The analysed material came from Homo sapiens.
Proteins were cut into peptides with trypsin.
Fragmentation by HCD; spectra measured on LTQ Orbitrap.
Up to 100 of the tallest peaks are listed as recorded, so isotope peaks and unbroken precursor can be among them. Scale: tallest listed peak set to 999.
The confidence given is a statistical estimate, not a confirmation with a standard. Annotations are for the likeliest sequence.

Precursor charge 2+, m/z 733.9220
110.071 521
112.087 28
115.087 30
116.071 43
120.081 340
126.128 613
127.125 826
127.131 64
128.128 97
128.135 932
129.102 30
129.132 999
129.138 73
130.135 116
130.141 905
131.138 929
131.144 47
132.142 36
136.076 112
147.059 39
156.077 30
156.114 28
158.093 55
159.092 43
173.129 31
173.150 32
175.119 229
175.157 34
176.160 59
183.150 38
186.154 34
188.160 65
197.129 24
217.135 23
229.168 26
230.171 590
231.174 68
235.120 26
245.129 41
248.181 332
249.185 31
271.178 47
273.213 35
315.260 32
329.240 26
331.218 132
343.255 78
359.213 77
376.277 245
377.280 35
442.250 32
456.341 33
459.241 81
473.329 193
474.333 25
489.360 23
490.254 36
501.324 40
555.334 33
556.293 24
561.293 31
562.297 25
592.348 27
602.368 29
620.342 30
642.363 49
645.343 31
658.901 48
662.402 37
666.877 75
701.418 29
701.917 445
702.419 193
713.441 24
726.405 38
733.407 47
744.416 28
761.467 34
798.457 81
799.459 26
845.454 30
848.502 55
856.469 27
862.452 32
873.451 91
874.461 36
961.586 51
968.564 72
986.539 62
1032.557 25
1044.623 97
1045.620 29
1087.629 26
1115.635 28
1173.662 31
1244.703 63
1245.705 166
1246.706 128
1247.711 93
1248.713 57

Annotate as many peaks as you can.
112.087 [immonium R-NH3]; 120.081 [immonium F]; 126.128 [reporter ion]; 127.125 [reporter ion]; 127.131 [reporter ion]; 128.128 [reporter ion]; 128.135 [reporter ion]; 129.132 [reporter ion]; 129.138 [reporter ion]; 130.135 [reporter ion]; 130.141 [reporter ion]; 131.138 [reporter ion]; 131.144 [reporter ion]; 132.142 [reporter ion M+1]; 158.093 [y(1)-NH3]; 175.119 [y(1)]; 230.171 [intact tag]; 231.174 [intact tag M+1]; 271.178 [y(2)-NH3]; 331.218 [a(1)]; 359.213 [b(1)]; 442.250 [b(2)-CH4SO]; 555.334 [b(3)-CH4SO]; 642.363 [b(4)-CH4SO]; 662.402 [y(6)]; 701.917 [parent-CH4SO^2]; 702.419 [parent-CH4SO^2 M+1]; 761.467 [y(7)]; 798.457 [b(6)-CH4SO]; 799.459 [b(6)-CH4SO M+1]; 848.502 [y(8)]; 862.452 [b(6)]; 961.586 [y(9)]; 968.564 [b(8)-CH4SO]; 1032.557 [b(8)]; 1044.623 [y(10)-CH4SO]; 1045.620 [y(10)-CH4SO M+1]; 1115.635 [b(9)-CH4SO]

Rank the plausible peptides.
[TMT6plex]-EM[Oxidation]LSVGLGFLR
Conf.: 0.90